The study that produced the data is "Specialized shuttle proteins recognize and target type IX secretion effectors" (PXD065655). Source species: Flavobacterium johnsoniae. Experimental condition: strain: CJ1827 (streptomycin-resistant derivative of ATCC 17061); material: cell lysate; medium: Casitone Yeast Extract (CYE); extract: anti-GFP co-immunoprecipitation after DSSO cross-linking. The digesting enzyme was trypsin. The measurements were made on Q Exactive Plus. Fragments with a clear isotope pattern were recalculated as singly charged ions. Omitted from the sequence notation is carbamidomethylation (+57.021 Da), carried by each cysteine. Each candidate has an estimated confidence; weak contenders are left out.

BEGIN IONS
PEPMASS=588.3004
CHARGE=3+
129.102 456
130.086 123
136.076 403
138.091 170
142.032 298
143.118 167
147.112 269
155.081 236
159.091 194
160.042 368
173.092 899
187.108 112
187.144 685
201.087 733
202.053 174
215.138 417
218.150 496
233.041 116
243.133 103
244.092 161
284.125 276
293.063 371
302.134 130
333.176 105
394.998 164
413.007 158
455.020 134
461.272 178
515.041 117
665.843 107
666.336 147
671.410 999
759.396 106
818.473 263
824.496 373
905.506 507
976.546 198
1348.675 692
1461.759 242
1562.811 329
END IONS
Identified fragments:
| m/z | ion |
|---|---|
| 147.112 | y1 |
| 218.150 | y2 |
| 333.176 | y3 |
| 461.272 | y4 |
| 671.410 | y6 |
| 818.473 | y7 |
| 905.506 | y8 |
| 976.546 | y9 |
| 1348.675 | y12 |
| 1461.759 | y13 |
| 1562.811 | y14 |
| 201.087 | b2 |
| 302.134 | b3 |
| 129.102 | y1-H2O |
| 130.086 | y1-NH3 |
| 284.125 | b3-H2O |
| 173.092 | a2 |
| 187.144 | int. TL-CO |
| 215.138 | int. TL |
| 243.133 | int. LE |
| 244.092 | int. DQ |
What it could be:
1. AETLEDQASFPIKDAK (99%)
PTMs: none; Formula: C77H123N19O28; Calculated monoisotopic mass: 1761.8785 Da; Error: +0.5 ppm; Bond coverage: 11 of 15; Source protein: Methylamine utilization protein MauG (SAMN05444388_10944, A0A1M5RXI6); Taxon: Flavobacterium johnsoniae; Neutral mass: 1761.879 Da